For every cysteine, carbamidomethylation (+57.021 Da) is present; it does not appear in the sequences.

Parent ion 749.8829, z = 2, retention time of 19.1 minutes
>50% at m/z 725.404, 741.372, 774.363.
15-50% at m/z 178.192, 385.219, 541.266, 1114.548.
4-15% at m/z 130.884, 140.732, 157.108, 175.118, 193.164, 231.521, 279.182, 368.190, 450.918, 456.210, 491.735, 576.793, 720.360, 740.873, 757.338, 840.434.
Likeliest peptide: RVEHHDHAVVSGR
Est. probability: 0.99
Other contenders: none
Chemical formula: C62H99N25O19
Calculated monoisotopic mass: 1497.7549 Da
Precursor error: -2.4 ppm
Matched intensity: 83%
Bond coverage: 7 of 12
Protein match: Apoptosis-inducing factor 1, mitochondrial (AIFM1, O95831)
Position in protein: 451-463
Observed mass: 1497.751 Da
Fragment ions: 157.11 [y1-H2O] | 175.12 [y1] | 368.19 [b3-NH3] | 385.22 [b3] | 456.21 [b7++] | 491.74 [b8++] | 541.27 [b9++] | 725.40 [y7] | 740.87 [p-H2O++] | 741.37 [p-NH3++] | 757.34 [b6-NH3] | 774.36 [b6] | 840.43 [y8] | 1114.55 [y10]

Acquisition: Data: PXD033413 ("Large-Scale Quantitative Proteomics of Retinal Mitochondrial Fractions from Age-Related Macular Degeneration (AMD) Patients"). Sample species: Homo sapiens. Sample details: material: retinal pigment epithelium, organelle-enriched fraction; clinical group: no AMD (Minnesota Grading System stage 1). Protein digestion was performed with trypsin. The instrument in this experiment was Orbitrap Fusion Lumos.